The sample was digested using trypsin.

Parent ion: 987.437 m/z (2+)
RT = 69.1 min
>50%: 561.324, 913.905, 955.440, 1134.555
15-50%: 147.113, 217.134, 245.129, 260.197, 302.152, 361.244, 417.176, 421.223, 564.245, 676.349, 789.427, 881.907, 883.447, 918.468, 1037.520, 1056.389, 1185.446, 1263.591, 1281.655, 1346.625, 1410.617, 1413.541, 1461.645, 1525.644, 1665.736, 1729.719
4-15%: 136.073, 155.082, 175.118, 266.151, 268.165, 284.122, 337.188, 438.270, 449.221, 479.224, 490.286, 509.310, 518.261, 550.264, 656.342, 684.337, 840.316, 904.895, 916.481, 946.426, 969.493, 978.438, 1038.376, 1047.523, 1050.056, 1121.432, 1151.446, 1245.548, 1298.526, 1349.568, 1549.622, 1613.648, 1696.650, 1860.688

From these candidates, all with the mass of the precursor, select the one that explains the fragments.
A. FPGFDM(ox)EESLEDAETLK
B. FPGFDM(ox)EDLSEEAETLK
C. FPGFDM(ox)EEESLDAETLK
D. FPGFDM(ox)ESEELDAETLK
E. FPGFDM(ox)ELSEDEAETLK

Result: D, FPGFDM(ox)ESEELDAETLK.

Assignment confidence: 99%
Ions assigned:
147.113: y1
155.082: internal PG
217.134: a2
245.129: b2
260.197: y2
302.152: b3
361.244: y3
417.176: internal PGFD
421.223: a4
449.221: b4
490.286: y4
561.324: y5
564.245: b5
676.349: y6
789.427: y7
840.316: b7
881.907: y16-CH4SO^2+
904.895: y16-H2O^2+
913.905: y16^2+
918.468: y8
955.440: p-CH4SO^2+
978.438: p-H2O^2+
1038.376: b9-H2O
1047.523: y9
1056.389: b9
1134.555: y10
1185.446: b10
1263.591: y11
1298.526: b11
1346.625: y12-CH4SO
1410.617: y12
1413.541: b12
1525.644: y13
1549.622: b14-CH4SO
1613.648: b14
1665.736: y15-CH4SO
1696.650: b15-H2O
1729.719: y15